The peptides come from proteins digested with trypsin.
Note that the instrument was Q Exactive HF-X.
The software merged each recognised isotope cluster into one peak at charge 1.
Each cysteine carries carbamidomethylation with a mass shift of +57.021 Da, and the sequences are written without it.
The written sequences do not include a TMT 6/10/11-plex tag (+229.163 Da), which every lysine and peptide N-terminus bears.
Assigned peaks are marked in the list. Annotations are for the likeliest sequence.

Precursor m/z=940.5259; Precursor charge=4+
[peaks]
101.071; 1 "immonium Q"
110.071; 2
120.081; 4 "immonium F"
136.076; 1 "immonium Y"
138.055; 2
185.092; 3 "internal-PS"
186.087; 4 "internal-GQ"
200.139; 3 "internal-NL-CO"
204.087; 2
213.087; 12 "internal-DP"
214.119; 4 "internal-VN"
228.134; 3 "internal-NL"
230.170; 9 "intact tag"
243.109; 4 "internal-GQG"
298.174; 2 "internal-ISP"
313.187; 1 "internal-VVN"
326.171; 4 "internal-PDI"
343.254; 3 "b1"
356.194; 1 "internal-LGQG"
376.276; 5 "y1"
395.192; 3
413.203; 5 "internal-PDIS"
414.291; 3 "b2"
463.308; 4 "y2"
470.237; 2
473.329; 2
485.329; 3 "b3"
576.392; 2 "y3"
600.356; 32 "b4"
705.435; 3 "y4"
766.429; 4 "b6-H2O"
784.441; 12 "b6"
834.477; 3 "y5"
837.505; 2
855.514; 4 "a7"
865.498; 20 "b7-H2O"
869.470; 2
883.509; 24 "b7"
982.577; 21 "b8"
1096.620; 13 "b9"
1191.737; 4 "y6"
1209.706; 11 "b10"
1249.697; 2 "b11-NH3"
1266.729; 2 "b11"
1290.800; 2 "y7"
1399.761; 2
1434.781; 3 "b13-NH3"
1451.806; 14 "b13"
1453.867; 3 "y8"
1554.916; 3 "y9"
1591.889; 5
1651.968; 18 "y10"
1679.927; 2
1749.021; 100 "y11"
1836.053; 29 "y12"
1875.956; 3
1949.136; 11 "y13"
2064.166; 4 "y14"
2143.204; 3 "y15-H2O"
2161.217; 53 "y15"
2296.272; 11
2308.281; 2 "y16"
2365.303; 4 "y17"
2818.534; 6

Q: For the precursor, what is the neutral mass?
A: By the relation M = (m/z − 1.00728) × 4, M is 3758.074 Da.

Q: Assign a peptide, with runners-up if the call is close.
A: LAADPSVVNLGQGFPDISPPTYVKEELSK [0.99]